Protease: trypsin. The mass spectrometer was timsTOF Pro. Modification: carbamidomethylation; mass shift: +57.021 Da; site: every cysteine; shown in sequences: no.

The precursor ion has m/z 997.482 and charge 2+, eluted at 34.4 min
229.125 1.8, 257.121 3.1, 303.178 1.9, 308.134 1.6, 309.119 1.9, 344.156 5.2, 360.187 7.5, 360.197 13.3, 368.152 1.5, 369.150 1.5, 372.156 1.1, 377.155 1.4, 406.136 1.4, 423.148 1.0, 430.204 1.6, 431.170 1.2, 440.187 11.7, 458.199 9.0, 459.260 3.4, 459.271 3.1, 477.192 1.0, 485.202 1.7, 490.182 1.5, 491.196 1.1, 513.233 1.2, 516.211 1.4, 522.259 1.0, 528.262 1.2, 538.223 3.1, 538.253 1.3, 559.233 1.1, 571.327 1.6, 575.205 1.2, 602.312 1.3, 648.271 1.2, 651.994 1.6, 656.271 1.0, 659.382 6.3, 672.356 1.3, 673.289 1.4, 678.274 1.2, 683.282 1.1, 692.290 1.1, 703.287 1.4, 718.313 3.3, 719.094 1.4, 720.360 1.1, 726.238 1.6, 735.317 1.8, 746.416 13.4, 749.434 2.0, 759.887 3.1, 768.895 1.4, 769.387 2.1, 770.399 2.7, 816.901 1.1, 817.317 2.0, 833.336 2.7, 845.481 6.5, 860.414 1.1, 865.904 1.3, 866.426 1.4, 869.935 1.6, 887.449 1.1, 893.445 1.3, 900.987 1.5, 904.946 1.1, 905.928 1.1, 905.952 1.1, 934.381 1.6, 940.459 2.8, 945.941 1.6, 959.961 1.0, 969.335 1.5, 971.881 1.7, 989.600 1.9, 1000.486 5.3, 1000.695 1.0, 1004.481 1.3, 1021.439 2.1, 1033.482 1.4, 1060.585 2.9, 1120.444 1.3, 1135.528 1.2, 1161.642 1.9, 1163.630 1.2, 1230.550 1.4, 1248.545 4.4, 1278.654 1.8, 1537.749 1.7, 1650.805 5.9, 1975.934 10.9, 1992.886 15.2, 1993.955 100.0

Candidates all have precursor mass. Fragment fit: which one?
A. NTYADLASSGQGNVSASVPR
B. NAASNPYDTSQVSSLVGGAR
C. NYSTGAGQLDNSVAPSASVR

It's B: NAASNPYDTSQVSSLVGGAR. How many b and y ions match? 1 for A, 21 for B and 2 for C.

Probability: 0.99
Interpreted peaks: 303.18: y3 +GAR | 360.20: y4 +G | 459.27: y5 +V | 659.38: y7 +SL | 746.42: y8 +S | 845.48: y9 +V | 1060.59: y11 +SQ | 1161.64: y12 +T | 720.36: y14++ +YD | 768.90: y15++ +P | 1650.81: y16 +N | 904.95: y18++ +AS | 940.46: y19++ +A | 257.12: b3 +NAA | 344.16: b4 +S | 458.20: b5 +N | 718.31: b7 +PY | 833.34: b8 +D | 934.38: b9 +T | 1021.44: b10 +S | 1248.55: b12 +QV | 759.89: y15-H2O++ | 816.90: y16-H2O++ | 860.41: y17-H2O++ | 440.19: b5-H2O | 538.22: b6-NH3 | 1230.55: b12-H2O | 430.20: a5 | 1993.96: prec | 692.29: int PYDTSQ